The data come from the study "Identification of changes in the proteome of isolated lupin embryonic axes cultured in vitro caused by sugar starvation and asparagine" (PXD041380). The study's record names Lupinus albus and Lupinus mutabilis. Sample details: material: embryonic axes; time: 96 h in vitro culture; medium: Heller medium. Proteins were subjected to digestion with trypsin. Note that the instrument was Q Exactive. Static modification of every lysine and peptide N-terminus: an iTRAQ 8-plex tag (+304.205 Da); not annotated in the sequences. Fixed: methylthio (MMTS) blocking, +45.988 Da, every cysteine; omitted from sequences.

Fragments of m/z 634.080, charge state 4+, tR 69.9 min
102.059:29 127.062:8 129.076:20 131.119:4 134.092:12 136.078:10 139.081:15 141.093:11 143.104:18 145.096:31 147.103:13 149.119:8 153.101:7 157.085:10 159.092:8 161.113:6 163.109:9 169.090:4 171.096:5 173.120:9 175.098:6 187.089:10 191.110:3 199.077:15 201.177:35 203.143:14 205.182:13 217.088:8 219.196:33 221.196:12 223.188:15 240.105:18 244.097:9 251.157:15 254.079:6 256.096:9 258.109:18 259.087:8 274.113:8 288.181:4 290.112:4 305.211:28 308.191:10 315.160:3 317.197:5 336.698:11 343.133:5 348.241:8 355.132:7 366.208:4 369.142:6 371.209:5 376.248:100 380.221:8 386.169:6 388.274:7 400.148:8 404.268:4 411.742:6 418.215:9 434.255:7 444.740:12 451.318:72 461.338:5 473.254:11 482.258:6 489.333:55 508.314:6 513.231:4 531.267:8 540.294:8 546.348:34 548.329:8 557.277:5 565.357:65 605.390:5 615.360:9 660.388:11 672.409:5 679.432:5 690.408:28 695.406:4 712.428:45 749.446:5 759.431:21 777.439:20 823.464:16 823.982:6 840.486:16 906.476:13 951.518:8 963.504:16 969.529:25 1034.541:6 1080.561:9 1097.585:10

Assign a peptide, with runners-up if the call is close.
AIGSGSEGADSSLQEQFNK
Assignment confidence: confident
Other possibilities: -

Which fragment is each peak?
451.32 [y1] | 565.36 [y2] | 712.43 [y3] | 840.49 [y4] | 969.53 [y5] | 1097.59 [y6] | 376.25 [b1] | 489.33 [b2] | 546.35 [b3] | 690.41 [b5] | 777.44 [b6] | 906.48 [b7] | 963.50 [b8] | 1034.54 [b9] | 548.33 [y2-NH3] | 695.41 [y3-NH3] | 823.46 [y4-NH3] | 951.52 [y5-H2O] | 1080.56 [y6-NH3] | 540.29 [y6-H2O 2+] | 759.43 [b6-H2O] | 461.34 [a2] | 749.45 [a6] | 258.11 [internal QE] | 386.17 [internal QEQ] | 305.21 [tag ion]

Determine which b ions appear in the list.
b1, b2, b3, b5, b6, b7, b8 and b9.

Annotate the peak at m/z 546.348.
Peak at m/z 546.348, assigned b3: the first 3 residues (AIG), charge 1+.